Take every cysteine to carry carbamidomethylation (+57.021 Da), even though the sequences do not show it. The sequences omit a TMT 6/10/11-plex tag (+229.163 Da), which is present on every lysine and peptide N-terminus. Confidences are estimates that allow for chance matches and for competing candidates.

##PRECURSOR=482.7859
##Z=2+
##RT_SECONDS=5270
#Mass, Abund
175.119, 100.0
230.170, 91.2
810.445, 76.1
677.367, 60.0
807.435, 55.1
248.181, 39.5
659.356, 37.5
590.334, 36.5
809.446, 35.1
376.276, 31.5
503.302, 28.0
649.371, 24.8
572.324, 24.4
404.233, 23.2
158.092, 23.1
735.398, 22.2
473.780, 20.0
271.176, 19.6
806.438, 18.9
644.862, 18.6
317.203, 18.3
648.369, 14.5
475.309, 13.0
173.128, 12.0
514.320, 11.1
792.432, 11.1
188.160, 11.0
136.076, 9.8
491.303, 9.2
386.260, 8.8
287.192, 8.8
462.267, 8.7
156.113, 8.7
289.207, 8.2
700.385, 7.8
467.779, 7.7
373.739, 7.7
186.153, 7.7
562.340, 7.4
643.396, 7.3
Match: SSVSSLR
Reliability: 99%
Elemental formula: C37[13C]4H74N11[15N]O14
Intensity explained: 57%
Cleavages seen: 6 of 6
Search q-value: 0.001
Source protein: Rhomboid domain-containing protein 3 (RHBDD3, Q9Y3P4)
Position in protein: 322-328
Measured neutral mass: 963.557 Da
Peak labels:
158.092  y1-NH3
175.119  y1
230.170  intact tag
271.176  y2-NH3
289.207  a1
317.203  b1
404.233  b2
462.267  y4
473.780  precursor-H2O^2
475.309  a3
503.302  b3
562.340  a4
572.324  b4-H2O
590.334  b4
648.369  y6
649.371  a5
659.356  b5-H2O
677.367  b5

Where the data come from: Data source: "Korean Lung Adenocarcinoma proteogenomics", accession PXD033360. This one is from Homo sapiens. Sample conditions: material: lung tissue; clinical group: never-smoker lung adenocarcinoma without EGFR or ALK alteration; extract: tryptic peptides, high-pH reversed-phase fraction, global proteome; fraction: 11. Proteins were cut into peptides with trypsin. MS instrument: Q Exactive | fragmentation: HCD.